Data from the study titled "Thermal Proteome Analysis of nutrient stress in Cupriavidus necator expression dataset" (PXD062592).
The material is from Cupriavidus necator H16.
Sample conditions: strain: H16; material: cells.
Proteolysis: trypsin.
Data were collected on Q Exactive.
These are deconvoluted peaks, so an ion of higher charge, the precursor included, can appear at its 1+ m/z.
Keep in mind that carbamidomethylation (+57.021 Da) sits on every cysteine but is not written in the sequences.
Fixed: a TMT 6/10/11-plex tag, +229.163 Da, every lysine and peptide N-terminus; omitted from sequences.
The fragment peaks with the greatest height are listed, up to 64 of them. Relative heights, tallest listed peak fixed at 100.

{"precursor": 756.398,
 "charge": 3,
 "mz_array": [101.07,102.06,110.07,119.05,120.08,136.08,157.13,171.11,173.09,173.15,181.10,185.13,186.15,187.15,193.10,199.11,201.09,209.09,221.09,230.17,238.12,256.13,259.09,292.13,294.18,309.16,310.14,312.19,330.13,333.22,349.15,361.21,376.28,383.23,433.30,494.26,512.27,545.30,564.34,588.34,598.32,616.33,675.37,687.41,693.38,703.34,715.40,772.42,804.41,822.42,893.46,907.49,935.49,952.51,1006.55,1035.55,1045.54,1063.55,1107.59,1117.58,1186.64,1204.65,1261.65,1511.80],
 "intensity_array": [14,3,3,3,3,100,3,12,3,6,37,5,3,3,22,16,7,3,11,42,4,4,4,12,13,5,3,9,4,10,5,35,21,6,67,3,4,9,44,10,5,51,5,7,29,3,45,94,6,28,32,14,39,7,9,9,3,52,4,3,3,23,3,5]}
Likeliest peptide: MPSAVGYQPTLAEEMGK
ID confidence: almost certain, 99%
Molecular formula: C94[13C]8H165N21[15N]2O30S2 | Theoretical neutral mass: 2266.1743 Da | Bond coverage: 15 of 16 | Protein's organism: Cupriavidus necator | Precursor neutral mass: 2266.172 Da | Residues the ladder does not order: P2-S3
Peak assignments:
| m/z | ion |
|---|---|
| 101.07 | imm. Q |
| 102.06 | imm. E |
| 136.08 | imm. Y |
| 157.13 | LA-CO internal |
| 171.11 | AV internal |
| 173.09 | AE-CO internal |
| 181.10 | PT-H2O internal |
| 185.13 | LA internal |
| 193.10 | GY-CO internal |
| 199.11 | PT internal |
| 201.09 | AE internal |
| 221.09 | GY internal |
| 230.17 | cleaved tag |
| 259.09 | EE internal |
| 292.13 | YQ internal |
| 294.18 | PTL-H2O internal |
| 312.19 | PTL internal |
| 330.13 | AEE internal |
| 333.22 | a1 |
| 349.15 | GYQ internal |
| 361.21 | b1 |
| 376.28 | y1 |
| 383.23 | PTLA internal |
| 433.30 | y2 |
| 512.27 | PTLAE internal |
| 545.30 | b3 |
| 564.34 | y3 |
| 588.34 | a4 |
| 598.32 | b4-H2O |
| 616.33 | b4 |
| 675.37 | y4-H2O |
| 687.41 | a5 |
| 693.38 | y4 |
| 715.40 | b5 |
| 772.42 | b6 |
| 804.41 | y5-H2O |
| 822.42 | y5 |
| 893.46 | y6 |
| 907.49 | a7 |
| 935.49 | b7 |
| 1006.55 | y7 |
| 1035.55 | a8 |
| 1045.54 | b8-H2O |
| 1063.55 | b8 |
| 1107.59 | y8 |
| 1186.64 | y9-H2O |
| 1204.65 | y9 |
| 1261.65 | b10 |